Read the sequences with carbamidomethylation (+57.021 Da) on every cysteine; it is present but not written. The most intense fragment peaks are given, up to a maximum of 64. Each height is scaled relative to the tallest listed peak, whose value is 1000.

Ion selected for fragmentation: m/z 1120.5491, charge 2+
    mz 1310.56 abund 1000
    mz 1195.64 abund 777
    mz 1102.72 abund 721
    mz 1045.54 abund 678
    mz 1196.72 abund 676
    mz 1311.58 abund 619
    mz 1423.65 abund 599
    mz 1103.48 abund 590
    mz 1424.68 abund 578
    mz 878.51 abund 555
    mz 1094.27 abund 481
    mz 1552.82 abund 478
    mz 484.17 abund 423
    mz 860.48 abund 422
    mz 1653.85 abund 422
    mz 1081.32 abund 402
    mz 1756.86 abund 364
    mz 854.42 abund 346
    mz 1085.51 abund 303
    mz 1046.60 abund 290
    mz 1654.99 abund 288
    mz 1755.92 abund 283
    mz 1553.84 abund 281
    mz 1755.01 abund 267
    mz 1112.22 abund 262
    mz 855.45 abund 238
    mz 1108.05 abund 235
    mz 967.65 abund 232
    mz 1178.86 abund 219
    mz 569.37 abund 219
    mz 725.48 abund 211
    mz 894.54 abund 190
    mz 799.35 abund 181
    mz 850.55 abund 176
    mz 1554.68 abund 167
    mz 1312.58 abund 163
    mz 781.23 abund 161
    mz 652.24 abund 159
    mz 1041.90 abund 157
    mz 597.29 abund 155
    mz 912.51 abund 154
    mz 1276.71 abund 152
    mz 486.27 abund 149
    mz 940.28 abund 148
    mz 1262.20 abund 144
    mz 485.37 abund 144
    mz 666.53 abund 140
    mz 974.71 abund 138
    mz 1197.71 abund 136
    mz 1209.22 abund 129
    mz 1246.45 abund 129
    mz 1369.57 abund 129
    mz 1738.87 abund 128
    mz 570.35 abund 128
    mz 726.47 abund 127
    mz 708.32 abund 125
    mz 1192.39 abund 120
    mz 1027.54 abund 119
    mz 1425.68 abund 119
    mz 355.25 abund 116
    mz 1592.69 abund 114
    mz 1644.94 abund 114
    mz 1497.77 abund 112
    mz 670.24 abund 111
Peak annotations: [(484.17, "y4"), (597.29, "y5"), (725.48, "y6"), (854.42, "y7"), (967.65, "y8"), (1081.32, "y9"), (1195.64, "y10"), (1310.56, "y11"), (1423.65, "y12"), (1552.82, "y13"), (1653.85, "y14"), (1755.01, "y15"), (486.27, "b4"), (1045.54, "b9"), (1756.86, "b15"), (708.32, "y6-17"), (355.25, "b3-18"), (569.37, "b5-18"), (670.24, "b6-18"), (799.35, "b7-18"), (912.51, "b8-18"), (1027.54, "b9-18"), (1369.57, "b12-17"), (1497.77, "b13-18"), (1738.87, "b15-18"), (485.37, "y4 iso1"), (726.47, "y6 iso1"), (855.45, "y7 iso1"), (1046.60, "b9 iso1"), (1196.72, "y10 iso1"), (1311.58, "y11 iso1"), (1424.68, "y12 iso1"), (1553.84, "y13 iso1"), (1654.99, "y14 iso1"), (1755.92, "y15 iso1")]
Top candidate: SK(+27.99)ELTTEIDNNIEQISSYK (0.65); or S(+27.99)KELTTEIDNNIEQISSYK (0.10); or (+27.99)-SKELTTEIDNNIEQISSYK (0.10)
Source protein: Keratin, type I cytoskeletal 10 (KRT10, P13645) | Location: 344-362 | Taxon: Homo sapiens

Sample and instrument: Taxon: Arabidopsis thaliana. Cleavage enzyme: trypsin. What were the spectra measured on? LTQ Orbitrap Velos. Fragment masses are of low resolution, good to about 0.5 m/z.